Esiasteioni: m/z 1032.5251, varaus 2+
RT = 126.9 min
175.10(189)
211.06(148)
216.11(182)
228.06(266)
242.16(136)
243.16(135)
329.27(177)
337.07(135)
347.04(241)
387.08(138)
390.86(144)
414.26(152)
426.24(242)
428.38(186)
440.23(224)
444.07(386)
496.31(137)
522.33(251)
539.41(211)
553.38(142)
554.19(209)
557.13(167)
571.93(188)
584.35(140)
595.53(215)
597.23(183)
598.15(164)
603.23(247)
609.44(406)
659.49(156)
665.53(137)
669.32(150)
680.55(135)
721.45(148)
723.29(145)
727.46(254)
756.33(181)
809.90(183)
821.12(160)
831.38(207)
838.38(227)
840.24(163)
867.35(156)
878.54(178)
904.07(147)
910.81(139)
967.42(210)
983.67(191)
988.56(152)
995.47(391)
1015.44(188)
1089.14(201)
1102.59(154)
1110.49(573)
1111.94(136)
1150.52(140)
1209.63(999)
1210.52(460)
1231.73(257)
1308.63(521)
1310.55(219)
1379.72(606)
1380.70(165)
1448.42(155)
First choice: LNTDLQAVVDEWASSLFR
Match probability: 99%
Other contenders: none
Molecular formula: C92H142N24O30; Theoretical neutral mass: 2063.0324 Da; Intensity explained: 44%; Species: Solanum lycopersicum; Residues the ladder does not order: L1-N2, E11-A13, S15-F17
Labelled peaks:
175.10 y1
211.06 b2-NH3
228.06 b2
329.27 b3
426.24 b4-H2O
444.07 b4
522.33 y4
557.13 b5
609.44 y5
756.33 b7
838.38 b8-NH3
995.47 y8
1110.49 y9
1209.63 y10
1210.52 y10 M+1
1308.63 y11
1379.72 y12
1380.70 y12 M+1

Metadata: Sample source (organism): Solanum lycopersicum. Experimental condition: strain: Micro-Tom; material: fruit plastoglobules. Enzymatic digestion was performed using trypsin. Instrument used: Orbitrap Exploris 480. Fragment tolerance: 0.5 m/z.